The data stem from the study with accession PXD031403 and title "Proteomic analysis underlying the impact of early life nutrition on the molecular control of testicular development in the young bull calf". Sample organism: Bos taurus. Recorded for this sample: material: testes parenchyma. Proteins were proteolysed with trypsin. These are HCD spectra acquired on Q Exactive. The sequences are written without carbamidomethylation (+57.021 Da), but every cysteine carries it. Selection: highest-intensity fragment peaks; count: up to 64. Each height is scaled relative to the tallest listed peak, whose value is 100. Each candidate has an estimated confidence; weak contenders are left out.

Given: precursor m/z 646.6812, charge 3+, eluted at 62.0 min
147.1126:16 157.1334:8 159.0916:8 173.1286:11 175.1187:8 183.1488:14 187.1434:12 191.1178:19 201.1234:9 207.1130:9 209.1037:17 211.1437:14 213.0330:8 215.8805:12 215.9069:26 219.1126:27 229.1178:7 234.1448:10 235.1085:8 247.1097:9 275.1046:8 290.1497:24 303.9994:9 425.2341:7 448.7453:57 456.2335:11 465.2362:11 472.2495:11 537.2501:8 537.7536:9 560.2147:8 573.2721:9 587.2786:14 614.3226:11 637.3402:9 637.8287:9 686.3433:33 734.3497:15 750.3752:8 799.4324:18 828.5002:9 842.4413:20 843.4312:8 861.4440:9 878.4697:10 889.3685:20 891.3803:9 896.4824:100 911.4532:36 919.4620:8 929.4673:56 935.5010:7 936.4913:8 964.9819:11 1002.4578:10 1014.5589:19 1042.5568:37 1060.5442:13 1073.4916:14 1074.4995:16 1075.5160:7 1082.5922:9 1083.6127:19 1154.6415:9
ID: LRETNLDSLPLVDTHSK
How sure: 0.99
Alternative assignments: none
Elemental formula: C83H140N24O29 | Calculated monoisotopic mass: 1937.0218 Da | Bond coverage: 10 of 16 | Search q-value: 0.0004 | Protein match: Vimentin (VIM, P48616) | Species: Bos taurus | Precursor neutral mass: 1937.022 Da | Peptide ends: one end was not made by the enzyme | Residues the ladder does not order: L1-N5, L6-D7, T14-H15
Peak labels: 147.11 is y1; 234.14 is y2; 472.25 is y4; 587.28 is y5; 686.34 is y6; 799.43 is y7; 896.48 is y8; 448.75 is y8++; 614.32 is b5; 842.44 is b7; 929.47 is b8; 465.24 is b8++; 1042.56 is b9; 878.47 is y8-H2O; 191.12 is b3-H2O++; 911.45 is b8-H2O; 456.23 is b8-H2O++; 1014.56 is a9; 173.13 is internal-SL-CO; 183.15 is internal-LP-CO; 201.12 is internal-SL; 211.14 is internal-LP; 229.12 is internal-LD